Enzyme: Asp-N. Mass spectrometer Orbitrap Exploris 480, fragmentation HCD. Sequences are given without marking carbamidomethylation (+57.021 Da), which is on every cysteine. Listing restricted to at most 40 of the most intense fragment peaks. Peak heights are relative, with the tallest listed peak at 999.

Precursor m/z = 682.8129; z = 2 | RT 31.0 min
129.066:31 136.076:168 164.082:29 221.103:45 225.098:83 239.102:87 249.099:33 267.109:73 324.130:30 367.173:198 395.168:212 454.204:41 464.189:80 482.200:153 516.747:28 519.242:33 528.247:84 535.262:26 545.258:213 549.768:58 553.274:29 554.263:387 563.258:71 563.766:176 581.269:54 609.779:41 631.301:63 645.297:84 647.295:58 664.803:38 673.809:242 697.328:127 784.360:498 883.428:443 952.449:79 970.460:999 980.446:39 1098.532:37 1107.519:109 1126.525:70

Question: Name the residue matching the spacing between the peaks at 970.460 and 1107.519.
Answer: The gap amounts to 137.059; the matching residue is histidine (H) at residue mass 137.059.

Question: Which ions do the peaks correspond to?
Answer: 129.07 b2, 136.08 imm. Y, 225.10 HS internal, 239.10 y2, 249.10 EH-H2O internal, 267.11 EH internal, 324.13 GEH internal, 367.17 a4, 395.17 b4, 454.20 a5, 464.19 b5-H2O, 482.20 b5, 519.24 b11-H2O²⁺, 528.25 b11²⁺, 545.26 y11-H2O²⁺, 553.27 a6, 554.26 y11²⁺, 563.26 b6-H2O, 563.77 b12²⁺, 581.27 b6, 609.78 y12-H2O²⁺, 645.30 b13²⁺, 647.30 y13²⁺, 673.81 precursor-H2O²⁺, 697.33 y7, 784.36 y8, 883.43 y9, 952.45 y10-H2O, 970.46 y10, 1098.53 a12, 1107.52 y11, 1126.53 b12

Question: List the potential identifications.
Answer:
1. AGEHSVSGRSSAYG: 98%

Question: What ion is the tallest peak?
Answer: The ion y10 accounts for m/z 970.460: the last 10 residues (SVSGRSSAYG), charge 1+.

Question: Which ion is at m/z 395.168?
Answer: m/z 395.168 is assigned as b4, that is, the first 4 residues (AGEH), charge 1+.

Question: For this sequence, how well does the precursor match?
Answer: The theoretical m/z is 682.8131, which gives an error of -0.3 ppm.

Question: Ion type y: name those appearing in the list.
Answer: y2, y7, y8, y9, y10, y11 and y13.